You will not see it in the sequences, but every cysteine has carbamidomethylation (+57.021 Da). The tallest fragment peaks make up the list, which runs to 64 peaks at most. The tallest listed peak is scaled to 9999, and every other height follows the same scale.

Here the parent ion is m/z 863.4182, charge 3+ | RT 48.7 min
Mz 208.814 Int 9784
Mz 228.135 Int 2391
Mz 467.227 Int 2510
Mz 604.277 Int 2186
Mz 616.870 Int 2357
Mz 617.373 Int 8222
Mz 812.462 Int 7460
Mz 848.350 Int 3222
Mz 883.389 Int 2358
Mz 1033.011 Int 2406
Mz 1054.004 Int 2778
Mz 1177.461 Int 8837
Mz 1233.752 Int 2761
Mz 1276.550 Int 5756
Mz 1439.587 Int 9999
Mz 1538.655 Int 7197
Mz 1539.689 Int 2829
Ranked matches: {"GVDGPVGQLNIVYVDDVDEHYER": "fairly confident"}
Formula: C113H170N30O40
Theoretical neutral mass: 2587.2191 Da
Explained intensity: 51%
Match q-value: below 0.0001
From protein: Glyoxalase/bleomycin resistance protein/dioxygenase (RAM_42115, A0A9R0UDI0)
Protein positions: 69-91
Organism: Amycolatopsis mediterranei
Residues the ladder does not order: G1-L9, N10-I11, D15-V17, D18-E19, Y21-R23
Peaks accounted for: 467.23 (y3), 604.28 (y4), 848.35 (y6), 883.39 (y14 2+), 1177.46 (y9), 1276.55 (y10), 1439.59 (y11), 1538.66 (y12)

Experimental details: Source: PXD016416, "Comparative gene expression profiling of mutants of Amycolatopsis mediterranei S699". The specimen is from Amycolatopsis mediterranei S699. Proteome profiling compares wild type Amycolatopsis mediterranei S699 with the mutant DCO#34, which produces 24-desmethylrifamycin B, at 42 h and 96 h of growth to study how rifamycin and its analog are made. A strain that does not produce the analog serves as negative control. Conditions of this sample: material: cells. The proteins had been digested by trypsin. Data acquired on Q Exactive.